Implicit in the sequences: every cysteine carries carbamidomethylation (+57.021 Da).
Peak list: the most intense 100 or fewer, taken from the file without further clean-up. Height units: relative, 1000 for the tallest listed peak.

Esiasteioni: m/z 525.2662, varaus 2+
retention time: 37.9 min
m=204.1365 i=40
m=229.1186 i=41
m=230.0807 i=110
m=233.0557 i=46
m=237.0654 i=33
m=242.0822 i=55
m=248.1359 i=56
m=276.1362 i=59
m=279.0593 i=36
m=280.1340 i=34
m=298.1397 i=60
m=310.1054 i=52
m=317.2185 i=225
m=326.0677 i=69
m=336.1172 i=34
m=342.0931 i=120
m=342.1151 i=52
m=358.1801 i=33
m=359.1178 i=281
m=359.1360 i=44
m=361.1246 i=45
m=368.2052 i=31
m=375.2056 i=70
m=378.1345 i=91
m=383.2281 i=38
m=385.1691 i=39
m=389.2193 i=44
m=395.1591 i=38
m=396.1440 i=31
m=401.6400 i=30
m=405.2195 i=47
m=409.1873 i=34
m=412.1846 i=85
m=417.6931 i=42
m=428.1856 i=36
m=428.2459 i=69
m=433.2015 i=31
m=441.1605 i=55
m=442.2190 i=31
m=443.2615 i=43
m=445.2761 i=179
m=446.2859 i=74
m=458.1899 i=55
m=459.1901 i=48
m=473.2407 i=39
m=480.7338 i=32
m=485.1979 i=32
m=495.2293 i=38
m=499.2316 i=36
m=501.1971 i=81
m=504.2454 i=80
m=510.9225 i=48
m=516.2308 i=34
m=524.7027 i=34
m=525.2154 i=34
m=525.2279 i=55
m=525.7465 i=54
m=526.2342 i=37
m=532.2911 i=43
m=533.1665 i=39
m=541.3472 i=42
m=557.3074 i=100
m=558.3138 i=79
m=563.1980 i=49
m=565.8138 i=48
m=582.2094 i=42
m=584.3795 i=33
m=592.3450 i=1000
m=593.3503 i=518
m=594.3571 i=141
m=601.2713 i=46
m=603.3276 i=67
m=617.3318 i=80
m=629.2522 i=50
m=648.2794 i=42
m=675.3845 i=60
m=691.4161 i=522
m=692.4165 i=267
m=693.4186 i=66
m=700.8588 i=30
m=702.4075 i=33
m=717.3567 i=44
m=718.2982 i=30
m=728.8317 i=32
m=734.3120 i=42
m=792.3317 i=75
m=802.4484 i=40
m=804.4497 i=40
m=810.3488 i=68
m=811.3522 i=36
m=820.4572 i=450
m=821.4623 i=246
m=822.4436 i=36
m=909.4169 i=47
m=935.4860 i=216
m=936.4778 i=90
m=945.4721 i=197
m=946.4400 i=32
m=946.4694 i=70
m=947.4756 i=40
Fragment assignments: y2 +GK (204.1365); y3 +I (317.2185); y4 +Q (445.2761); y5 +F (592.3450); y6 +V (691.4161); y7 +E (820.4572); y8 +D (935.4860); b2 +ND (230.0807); b3 +E (359.1178); b4 +V (458.1899); y4-NH3 (428.2459); y7-H2O (802.4484); b3-NH3 (342.0931); b4-NH3 (441.1605); internal EV (229.1186); internal FQ (276.1362); internal VFQ (375.2056); internal FQI (389.2193); internal EVFQ (504.2454); y5 13C (593.3503); y5 13C2 (594.3571); y6 13C (692.4165); y6 13C2 (693.4186); y7 13C (821.4623)
Proposed sequence: NDEVFQIGK
Confidence: 99%
Mods: none | Elemental formula: C46H72N12O16 | Calculated monoisotopic mass: 1048.5189 Da | Matched intensity: 57% | Bond coverage: 7 of 8 | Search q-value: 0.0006 | Measured neutral mass: 1048.518 Da | Residues whose order the peaks leave open: G8-K9

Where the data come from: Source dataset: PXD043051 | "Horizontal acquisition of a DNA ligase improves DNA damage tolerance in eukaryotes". The biological material was derived from Adineta vaga. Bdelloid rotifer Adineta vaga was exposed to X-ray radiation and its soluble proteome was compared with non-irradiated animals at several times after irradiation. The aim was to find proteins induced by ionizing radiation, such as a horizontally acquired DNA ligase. Sample details: material: whole animal soluble protein extract. The enzyme used for digestion was trypsin. Tandem mass spectra were obtained on timsTOF Pro.